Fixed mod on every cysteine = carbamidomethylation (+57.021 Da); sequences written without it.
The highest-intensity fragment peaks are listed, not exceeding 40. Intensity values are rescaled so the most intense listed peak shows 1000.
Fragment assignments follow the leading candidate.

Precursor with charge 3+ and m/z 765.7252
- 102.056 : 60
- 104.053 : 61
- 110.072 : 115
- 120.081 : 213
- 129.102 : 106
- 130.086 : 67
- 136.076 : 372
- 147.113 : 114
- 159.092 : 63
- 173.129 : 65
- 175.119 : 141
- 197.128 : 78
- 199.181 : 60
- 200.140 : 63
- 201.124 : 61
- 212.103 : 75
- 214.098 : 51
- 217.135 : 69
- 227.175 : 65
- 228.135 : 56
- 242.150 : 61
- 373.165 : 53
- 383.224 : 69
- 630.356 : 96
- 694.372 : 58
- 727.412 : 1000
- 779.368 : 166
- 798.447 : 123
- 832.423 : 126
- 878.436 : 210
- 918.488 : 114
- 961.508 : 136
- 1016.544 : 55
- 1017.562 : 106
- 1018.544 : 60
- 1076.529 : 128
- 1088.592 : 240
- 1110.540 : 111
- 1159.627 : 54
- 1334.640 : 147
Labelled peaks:
102.06  imm. E
104.05  imm. M
110.07  imm. H
120.08  imm. F
136.08  imm. Y
175.12  y(1)
197.13  a(2)
200.14  int(QV-CO)
212.10  int(PN)
228.14  int(QV)
630.36  y(5)
727.41  y(6)
798.45  y(7)
878.44  y(15) 2+
918.49  b(8)
961.51  y(8)
1017.56  b(9)
1076.53  y(9)
1088.59  b(10)
1334.64  b(12)
Assignment: [Gln->pyro-Glu]-QLPFALHQVAMDYAPNVIER (confidence 0.99)
Chemical formula: C105H159N27O29S
Precursor mass error: +0.9 ppm
Intensity explained: 70%
Bond coverage: 10 of 19
Species: Trypanosoma brucei
Measured neutral mass: 2294.154 Da
Order not fixed by the main ion series: Q1-A5, L6-Q8, N16-E19

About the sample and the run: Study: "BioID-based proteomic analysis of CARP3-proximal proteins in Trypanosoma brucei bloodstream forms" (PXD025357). Sample from Trypanosoma brucei. Conditions of this sample: material: cells; time: bloodstream form. Peptides were generated by digestion with trypsin. Analysis was carried out on Q Exactive. Note that fragments of known charge are reported as if singly charged.